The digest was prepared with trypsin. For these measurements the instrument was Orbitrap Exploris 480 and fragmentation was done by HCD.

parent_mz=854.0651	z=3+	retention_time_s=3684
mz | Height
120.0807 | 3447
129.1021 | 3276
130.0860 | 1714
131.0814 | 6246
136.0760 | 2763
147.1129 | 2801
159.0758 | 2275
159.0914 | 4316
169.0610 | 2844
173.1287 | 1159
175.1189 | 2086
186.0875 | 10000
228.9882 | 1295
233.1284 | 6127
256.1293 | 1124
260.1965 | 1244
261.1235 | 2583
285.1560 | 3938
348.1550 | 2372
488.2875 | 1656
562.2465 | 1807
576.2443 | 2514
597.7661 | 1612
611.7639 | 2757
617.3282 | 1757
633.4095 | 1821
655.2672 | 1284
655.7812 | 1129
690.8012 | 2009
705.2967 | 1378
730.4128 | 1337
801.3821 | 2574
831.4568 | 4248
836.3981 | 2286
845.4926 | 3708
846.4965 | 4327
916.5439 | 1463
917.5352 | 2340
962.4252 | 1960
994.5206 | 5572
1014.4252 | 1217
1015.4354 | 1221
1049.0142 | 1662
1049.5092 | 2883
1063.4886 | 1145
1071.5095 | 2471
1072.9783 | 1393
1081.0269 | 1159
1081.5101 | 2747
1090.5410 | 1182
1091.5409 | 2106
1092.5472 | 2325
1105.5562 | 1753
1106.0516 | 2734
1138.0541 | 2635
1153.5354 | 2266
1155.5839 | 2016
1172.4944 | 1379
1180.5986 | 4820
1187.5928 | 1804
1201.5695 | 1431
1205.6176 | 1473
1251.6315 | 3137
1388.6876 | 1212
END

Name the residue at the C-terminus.
That is lysine (K).

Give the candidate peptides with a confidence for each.
SAPYSMKDYEHAWYTLENNLK [99%]

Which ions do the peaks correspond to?
147.1129 y1, 260.1965 y2, 488.2875 y4, 617.3282 y5, 730.4128 y6, 831.4568 y7, 994.5206 y8, 1180.5986 y9, 1251.6315 y10, 1388.6876 y11, 1071.5095 y17^2, 1201.5695 y19^2, 159.0758 b2, 256.1293 b3, 1172.4944 b10, 655.2672 b11^2, 690.8012 b12^2, 129.1021 y1-18, 130.0860 y1-17, 131.0814 a2, 348.1550 internal PYS, 136.0760 immonium Y, 159.0914 immonium W

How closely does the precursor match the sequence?
Calculated m/z: 854.0653; error: -0.2 ppm.